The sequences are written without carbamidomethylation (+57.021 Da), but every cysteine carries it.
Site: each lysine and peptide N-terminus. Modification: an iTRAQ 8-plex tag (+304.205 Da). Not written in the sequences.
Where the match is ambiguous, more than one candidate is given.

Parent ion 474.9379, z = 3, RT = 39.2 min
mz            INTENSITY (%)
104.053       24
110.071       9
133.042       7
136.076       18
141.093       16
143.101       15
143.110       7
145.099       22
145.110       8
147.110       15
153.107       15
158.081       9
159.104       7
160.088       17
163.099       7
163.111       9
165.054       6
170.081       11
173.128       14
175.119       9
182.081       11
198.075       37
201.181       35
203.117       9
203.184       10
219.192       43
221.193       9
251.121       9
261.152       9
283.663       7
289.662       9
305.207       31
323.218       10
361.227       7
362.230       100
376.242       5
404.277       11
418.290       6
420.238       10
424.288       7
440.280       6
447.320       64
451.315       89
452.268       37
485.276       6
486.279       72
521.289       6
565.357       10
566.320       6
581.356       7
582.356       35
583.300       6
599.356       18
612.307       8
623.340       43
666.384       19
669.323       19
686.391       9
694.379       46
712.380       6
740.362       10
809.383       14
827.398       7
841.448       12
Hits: {"FGGGAFMK": 0.95}
Modifications: only the fixed ones
Formula: C52[13C]14H103N15[15N]2O15S
Precursor error: -2.2 ppm
Explained intensity: 24%
Bond coverage: 5 of 7
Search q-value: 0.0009
What each peak is: 451.32 = y1+, 694.38 = b5+, 623.34 = b4+, 582.36 = y2+, 104.05 = M immonium, 666.38 = a5+, 841.45 = b6+, 424.29 = a1+, 566.32 = b3+

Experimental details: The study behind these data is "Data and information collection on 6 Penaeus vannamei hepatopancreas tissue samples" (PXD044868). Sampled organism(s): Penaeus vannamei. Experimental condition: material: hepatopancreas; treatment: white spot syndrome virus infection; time: 12 h post infection. Peptides were produced with trypsin as the protease. Mass spectrometer used: Q Exactive HF.